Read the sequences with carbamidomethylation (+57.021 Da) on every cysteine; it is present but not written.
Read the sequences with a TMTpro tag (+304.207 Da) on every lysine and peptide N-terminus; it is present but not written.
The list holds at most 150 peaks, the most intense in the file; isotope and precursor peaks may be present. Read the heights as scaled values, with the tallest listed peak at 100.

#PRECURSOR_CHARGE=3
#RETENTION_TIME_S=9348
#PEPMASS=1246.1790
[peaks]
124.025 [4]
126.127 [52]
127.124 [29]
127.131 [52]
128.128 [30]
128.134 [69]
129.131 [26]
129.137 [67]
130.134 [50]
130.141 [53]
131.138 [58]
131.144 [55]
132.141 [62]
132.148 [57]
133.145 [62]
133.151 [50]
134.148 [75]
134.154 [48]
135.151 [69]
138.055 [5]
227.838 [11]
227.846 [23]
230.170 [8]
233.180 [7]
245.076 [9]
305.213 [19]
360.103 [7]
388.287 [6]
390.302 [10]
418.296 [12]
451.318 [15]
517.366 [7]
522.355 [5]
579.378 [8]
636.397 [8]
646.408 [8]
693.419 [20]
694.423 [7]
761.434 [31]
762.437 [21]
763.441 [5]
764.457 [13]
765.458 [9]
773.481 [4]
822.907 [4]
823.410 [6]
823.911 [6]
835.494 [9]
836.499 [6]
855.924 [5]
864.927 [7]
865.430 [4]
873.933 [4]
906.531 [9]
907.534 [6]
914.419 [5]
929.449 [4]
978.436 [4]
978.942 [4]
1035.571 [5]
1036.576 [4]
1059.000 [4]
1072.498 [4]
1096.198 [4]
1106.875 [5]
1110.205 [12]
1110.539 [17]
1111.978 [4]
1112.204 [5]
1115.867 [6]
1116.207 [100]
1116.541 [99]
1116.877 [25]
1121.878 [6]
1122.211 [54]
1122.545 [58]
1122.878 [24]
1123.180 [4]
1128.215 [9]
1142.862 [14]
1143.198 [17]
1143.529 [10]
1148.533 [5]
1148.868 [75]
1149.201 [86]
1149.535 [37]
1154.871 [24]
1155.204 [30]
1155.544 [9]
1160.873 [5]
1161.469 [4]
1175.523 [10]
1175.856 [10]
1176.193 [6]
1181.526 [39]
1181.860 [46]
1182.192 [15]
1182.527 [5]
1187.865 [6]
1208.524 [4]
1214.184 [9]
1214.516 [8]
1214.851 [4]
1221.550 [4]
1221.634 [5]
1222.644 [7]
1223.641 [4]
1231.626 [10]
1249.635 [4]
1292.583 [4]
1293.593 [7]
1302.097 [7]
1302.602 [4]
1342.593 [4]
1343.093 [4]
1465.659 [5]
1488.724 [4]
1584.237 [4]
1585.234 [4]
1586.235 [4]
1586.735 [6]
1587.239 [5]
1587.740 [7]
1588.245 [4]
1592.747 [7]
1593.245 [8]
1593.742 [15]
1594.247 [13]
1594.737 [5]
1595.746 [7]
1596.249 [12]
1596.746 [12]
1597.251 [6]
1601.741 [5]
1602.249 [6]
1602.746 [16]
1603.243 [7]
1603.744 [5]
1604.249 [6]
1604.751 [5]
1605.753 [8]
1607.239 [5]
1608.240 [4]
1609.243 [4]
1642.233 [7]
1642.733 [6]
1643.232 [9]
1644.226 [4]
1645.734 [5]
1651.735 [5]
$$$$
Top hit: LVEDERS[Phospho]DREET[Phospho]ES[Phospho]S[Phospho]EGEEAAAGGGAK
How sure: highly likely
Calculated mass: 3735.5125 Da
Precursor error: +0.7 ppm
Share of listed intensity explained: 49%
Backbone bonds with an ion: 14 of 26
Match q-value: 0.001
Protein: Ceramide synthase 2 (CERS2, Q96G23)
Location: 335-361
Taxon: Homo sapiens
Neutral mass: 3735.515 Da
Labelled peaks:
| m/z | ion |
|---|---|
| 126.127 | tag reporter |
| 127.124 | tag reporter |
| 127.131 | tag reporter |
| 128.128 | tag reporter |
| 128.134 | tag reporter |
| 129.131 | tag reporter |
| 129.137 | tag reporter |
| 130.134 | tag reporter |
| 130.141 | tag reporter |
| 131.138 | tag reporter |
| 131.144 | tag reporter |
| 132.141 | tag reporter |
| 132.148 | tag reporter |
| 133.145 | tag reporter |
| 133.151 | tag reporter |
| 134.148 | tag reporter |
| 134.154 | tag reporter |
| 135.151 | tag reporter |
| 305.213 | whole tag |
| 390.302 | a1 |
| 418.296 | b1 |
| 451.318 | y1 |
| 517.366 | b2 |
| 522.355 | y2 |
| 579.378 | y3 |
| 636.397 | y4 |
| 646.408 | b3 |
| 693.419 | y5 |
| 694.423 | y5 13C |
| 761.434 | b4 |
| 762.437 | b4 13C |
| 763.441 | b4 13C2 |
| 764.457 | y6 |
| 765.458 | y6 13C |
| 822.907 | b11-H3PO4^2 |
| 823.410 | b11-H3PO4^2 13C |
| 823.911 | b11-H3PO4^2 13C2 |
| 835.494 | y7 |
| 836.499 | y7 13C |
| 906.531 | y8 |
| 907.534 | y8 13C |
| 1035.571 | y9 |
| 1036.576 | y9 13C |
| 1221.634 | y11 |
| 1222.644 | y11 13C |
| 1223.641 | y11 13C2 |
| 1595.746 | b10-H2O |
| 1596.746 | b10-H2O 13C |

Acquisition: The sample originates from Homo sapiens. Sample conditions: method: TMTpro 18-plex, Orbitrap HCD MS2. The digesting enzyme was trypsin. The peptide ions were fragmented by HCD.